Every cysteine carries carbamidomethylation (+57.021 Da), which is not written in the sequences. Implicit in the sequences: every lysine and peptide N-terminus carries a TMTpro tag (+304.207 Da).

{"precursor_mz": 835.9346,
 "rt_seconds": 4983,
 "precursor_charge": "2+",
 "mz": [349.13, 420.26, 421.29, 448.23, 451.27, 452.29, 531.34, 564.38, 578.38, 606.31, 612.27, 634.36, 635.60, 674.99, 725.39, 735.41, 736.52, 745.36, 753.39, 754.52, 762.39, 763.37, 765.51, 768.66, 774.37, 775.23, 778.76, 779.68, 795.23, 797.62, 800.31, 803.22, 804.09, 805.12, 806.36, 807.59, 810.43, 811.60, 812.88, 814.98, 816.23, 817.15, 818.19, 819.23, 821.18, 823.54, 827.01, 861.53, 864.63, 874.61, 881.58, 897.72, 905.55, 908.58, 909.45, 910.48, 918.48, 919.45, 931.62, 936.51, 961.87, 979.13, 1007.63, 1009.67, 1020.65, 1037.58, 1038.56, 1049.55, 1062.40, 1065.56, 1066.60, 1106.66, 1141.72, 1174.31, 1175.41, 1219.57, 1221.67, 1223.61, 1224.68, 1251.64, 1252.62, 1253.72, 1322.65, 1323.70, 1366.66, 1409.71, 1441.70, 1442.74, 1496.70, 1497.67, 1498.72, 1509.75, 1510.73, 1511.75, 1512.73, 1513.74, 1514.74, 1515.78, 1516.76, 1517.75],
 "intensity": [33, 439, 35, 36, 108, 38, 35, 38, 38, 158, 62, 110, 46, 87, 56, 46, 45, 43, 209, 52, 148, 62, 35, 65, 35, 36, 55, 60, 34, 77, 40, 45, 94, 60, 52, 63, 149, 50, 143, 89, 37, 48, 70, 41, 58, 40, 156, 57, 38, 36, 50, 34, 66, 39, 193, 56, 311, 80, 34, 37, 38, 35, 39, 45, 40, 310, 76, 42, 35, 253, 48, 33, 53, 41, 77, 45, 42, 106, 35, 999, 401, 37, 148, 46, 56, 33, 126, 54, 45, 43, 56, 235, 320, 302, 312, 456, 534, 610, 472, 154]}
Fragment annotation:
349.13  y3 +SSR
448.23  y4 +V
634.36  y5 +W
762.39  y6 +Q
861.53  y7 +V
918.48  y8 +G
1065.56  y9 +F
1251.64  y10 +W
420.26  b1 +D
606.31  b2 +W
753.39  b3 +F
810.43  b4 +G
909.45  b5 +V
1037.58  b6 +Q
1223.61  b7 +W
1322.65  b8 +V
1409.71  b9 +S
1496.70  b10 +S
745.36  y6-NH3
735.41  b3-H2O
578.38  a2
725.39  a3
827.01  prec-H2O++
421.29  b1 isotope
754.52  b3 isotope
763.37  y6 isotope
811.60  b4 isotope
910.48  b5 isotope
919.45  y8 isotope
1038.56  b6 isotope
1066.60  y9 isotope
1224.68  b7 isotope
1252.62  y10 isotope
1323.70  b8 isotope
1497.67  b10 isotope
Proposed peptide: DWFGVQWVSSR
Estimated probability: 99%
Mods: only the fixed ones
Calculated mass: 1669.8537 Da
Precursor error: +0.5 ppm
Explained intensity: 44%
Bond coverage: 10 of 10
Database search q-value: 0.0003
Species: Homo sapiens
Observed mass: 1669.855 Da

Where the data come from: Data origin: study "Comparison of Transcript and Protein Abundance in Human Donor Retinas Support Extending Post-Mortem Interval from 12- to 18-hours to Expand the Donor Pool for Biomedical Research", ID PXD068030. The origin of the sample is Homo sapiens. Digestion of the proteins employed trypsin. Fragment spectra were generated by CID and measured on Orbitrap Eclipse. Fragments were measured at unit resolution, so match them within 0.5 m/z.